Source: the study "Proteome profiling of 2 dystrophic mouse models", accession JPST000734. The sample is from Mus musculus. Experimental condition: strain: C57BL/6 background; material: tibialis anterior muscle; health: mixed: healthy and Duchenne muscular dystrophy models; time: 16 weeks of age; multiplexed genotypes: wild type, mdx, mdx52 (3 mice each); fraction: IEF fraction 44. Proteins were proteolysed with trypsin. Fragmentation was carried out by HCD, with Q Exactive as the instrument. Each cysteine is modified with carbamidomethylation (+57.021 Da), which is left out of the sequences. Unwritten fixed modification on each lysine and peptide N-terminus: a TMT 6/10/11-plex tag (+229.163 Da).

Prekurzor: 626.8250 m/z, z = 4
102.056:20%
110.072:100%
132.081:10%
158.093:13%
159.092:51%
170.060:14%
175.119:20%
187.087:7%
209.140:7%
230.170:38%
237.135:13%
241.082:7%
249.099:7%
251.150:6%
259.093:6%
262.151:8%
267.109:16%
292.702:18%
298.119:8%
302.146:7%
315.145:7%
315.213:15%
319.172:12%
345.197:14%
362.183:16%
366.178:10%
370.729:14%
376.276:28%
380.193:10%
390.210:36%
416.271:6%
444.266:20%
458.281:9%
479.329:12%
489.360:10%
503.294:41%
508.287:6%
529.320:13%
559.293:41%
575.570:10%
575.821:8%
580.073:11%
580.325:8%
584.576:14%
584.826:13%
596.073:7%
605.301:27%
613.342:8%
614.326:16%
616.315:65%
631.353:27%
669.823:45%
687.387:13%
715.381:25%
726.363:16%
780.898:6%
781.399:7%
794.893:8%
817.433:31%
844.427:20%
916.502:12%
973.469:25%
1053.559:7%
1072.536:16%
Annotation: 175.119 y1, 262.151 y2, 319.172 y3, 390.210 y4, 503.294 y5, 631.353 y6, 817.433 y7, 916.502 y8, 1053.559 y9, 345.197 b1, 444.266 b2, 559.293 b3, 616.315 b4, 715.381 b5, 844.427 b6, 973.469 b7, 1072.536 b8, 605.301 b9 2+, 669.823 b10 2+, 726.363 b11 2+, 794.893 b12 2+, 158.093 y1-NH3, 302.146 y3-NH3, 613.342 y6-H2O, 614.326 y6-NH3, 416.271 a2, 687.387 a5, 209.140 internal VH-CO, 237.135 internal VH, 241.082 internal EE-H2O, 249.099 internal HE-H2O, 251.150 internal LH, 259.093 internal EE, 267.109 internal HE, 315.145 internal WQ, 362.183 internal HEL-H2O, 366.178 internal EVH, 380.193 internal HEL, 102.056 immonium E, 110.072 immonium H, 159.092 immonium W, 230.170 whole tag
Proposed sequence: DVDGVEEVHELHVWQLAGSR 99%
Theoretical neutral mass: 2503.2658 Da
Mass error: +2.0 ppm
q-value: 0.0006
Residues whose order the peaks leave open: none